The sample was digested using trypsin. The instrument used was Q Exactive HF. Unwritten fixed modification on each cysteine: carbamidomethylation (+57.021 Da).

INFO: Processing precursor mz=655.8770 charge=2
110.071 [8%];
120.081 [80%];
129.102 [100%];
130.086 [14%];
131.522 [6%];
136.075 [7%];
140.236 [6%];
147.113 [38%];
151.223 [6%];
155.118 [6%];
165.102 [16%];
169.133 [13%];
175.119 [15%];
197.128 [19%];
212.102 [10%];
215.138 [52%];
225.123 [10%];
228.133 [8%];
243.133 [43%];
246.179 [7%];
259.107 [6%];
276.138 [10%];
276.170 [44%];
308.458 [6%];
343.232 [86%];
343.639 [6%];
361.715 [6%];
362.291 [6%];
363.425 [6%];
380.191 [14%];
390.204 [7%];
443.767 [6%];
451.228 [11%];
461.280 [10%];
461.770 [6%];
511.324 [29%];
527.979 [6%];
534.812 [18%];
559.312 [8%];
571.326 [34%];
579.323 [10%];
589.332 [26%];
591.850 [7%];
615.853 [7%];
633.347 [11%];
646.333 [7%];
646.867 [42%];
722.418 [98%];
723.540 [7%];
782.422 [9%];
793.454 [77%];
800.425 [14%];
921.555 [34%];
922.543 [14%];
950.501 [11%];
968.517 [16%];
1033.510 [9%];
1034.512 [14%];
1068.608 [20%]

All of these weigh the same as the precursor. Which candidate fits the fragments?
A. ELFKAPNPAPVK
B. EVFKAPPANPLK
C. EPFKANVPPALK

The answer is ELFKAPNPAPVK, option A. Matched b and y ions by option: 16 for A, 1 for B and 1 for C.

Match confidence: 99%
Peak annotations:
| m/z | ion |
|---|---|
| 129.102 | y1-H2O |
| 722.418 | y7 |
| 343.232 | y3 |
| 120.081 | Imm-F |
| 793.454 | y8 |
| 215.138 | a2 |
| 276.170 | internal FK |
| 243.133 | b2 |
| 646.867 | parent-H2O++ |
| 147.113 | y1 |
| 921.555 | y9 |
| 571.326 | b5-H2O |
| 511.324 | y5 |
| 589.332 | b5 |
| 1068.608 | y10 |
| 197.128 | internal PV |
| 534.812 | y10++ |
| 968.517 | b9 |
| 800.425 | b7 |
| 130.086 | y1-NH3 |
| 380.191 | internal APNP |
| 169.133 | internal PV-CO |
| 950.501 | b9-H2O |
| 212.102 | internal PN |
| 461.280 | y9++ |
| 225.123 | b2-H2O |
| 782.422 | b7-H2O |
| 246.179 | y2 |
| 390.204 | b3 |
| 361.715 | y7++ |